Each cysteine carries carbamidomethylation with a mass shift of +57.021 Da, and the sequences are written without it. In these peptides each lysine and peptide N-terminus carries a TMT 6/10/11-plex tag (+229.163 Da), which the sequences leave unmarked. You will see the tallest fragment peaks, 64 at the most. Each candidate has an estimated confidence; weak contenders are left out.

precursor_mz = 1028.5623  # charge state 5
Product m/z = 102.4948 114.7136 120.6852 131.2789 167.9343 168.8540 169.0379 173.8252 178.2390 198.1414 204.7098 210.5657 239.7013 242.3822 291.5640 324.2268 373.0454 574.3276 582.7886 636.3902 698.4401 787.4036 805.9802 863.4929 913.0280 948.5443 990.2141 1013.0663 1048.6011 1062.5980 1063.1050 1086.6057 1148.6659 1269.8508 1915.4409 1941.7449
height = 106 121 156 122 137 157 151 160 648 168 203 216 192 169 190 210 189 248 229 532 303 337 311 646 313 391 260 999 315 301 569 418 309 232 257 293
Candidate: QLESNKIPELDVAEVVAPFMANIPLLLYPQDGPHNEPQPK (tentative)
What each peak is:
- 324.2268: internal IPL
- 636.3902: b7^2+
- 698.4401: y4
- 805.9802: b10^2+
- 863.4929: b11^2+
- 913.0280: b12^2+
- 948.5443: b13^2+
- 1013.0663: b14^2+
- 1062.5980: b15^2+
- 1063.1050: b15^2+ M+1

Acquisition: Sample organism: Felis catus. Sample details: material: kidney medulla. Digestion of the proteins employed trypsin. The measurements were made on Orbitrap Fusion Lumos.